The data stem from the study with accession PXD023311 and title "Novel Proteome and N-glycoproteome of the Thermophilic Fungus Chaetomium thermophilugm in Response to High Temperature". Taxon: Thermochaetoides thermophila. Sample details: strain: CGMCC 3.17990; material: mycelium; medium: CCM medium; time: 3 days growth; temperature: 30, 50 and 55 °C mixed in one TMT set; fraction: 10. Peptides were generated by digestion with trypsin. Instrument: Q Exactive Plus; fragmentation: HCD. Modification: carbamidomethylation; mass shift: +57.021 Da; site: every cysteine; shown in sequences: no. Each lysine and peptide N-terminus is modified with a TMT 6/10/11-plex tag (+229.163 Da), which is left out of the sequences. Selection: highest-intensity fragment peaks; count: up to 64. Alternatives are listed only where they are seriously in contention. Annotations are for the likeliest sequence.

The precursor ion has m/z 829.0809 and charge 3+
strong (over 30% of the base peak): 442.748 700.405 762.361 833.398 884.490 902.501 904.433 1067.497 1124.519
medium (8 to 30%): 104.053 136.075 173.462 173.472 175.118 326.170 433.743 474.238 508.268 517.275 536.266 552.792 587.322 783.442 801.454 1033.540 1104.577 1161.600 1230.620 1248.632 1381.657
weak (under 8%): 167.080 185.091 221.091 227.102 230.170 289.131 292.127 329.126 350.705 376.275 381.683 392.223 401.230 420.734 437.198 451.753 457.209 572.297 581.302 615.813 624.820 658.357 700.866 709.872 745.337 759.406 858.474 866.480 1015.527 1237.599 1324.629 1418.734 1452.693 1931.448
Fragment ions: 175.12 [y1]; 437.20 [y3]; 536.27 [y4]; 762.36 [y6]; 381.68 [y6^2]; 833.40 [y7]; 904.43 [y8]; 1067.50 [y9]; 1124.52 [y10]; 1237.60 [y11]; 1324.63 [y12]; 1381.66 [y13]; 1452.69 [y14]; 474.24 [b2]; 587.32 [b3]; 700.41 [b4]; 801.45 [b5]; 902.50 [b6]; 1033.54 [b7]; 1104.58 [b8]; 1161.60 [b9]; 1248.63 [b10]; 1418.73 [b12]; 289.13 [y2-NH3]; 745.34 [y6-NH3]; 783.44 [b5-H2O]; 884.49 [b6-H2O]; 1015.53 [b7-H2O]; 1230.62 [b10-H2O]; 221.09 [int(GY)]; 227.10 [int(PE)]; 292.13 [int(GYA)]; 326.17 [int(PEV)]; 457.21 [int(PEVM)]; 104.05 [imm. M]; 136.08 [imm. Y]; 230.17 [whole tag]
Ranked matches:
1. DELLTTMAGSLGYAAPEVMMR (confidence 0.99)
PTMs: only the fixed ones | Precursor mass error: -2.3 ppm | Bonds covered: 17 of 20 | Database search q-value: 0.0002 | From protein: calcium/calmodulin-dependent protein kinase (CTHT_0057770, G0SCM6) | Protein's organism: Chaetomium thermophilum | Order not shown by the fragments: D1-E2, P16-E17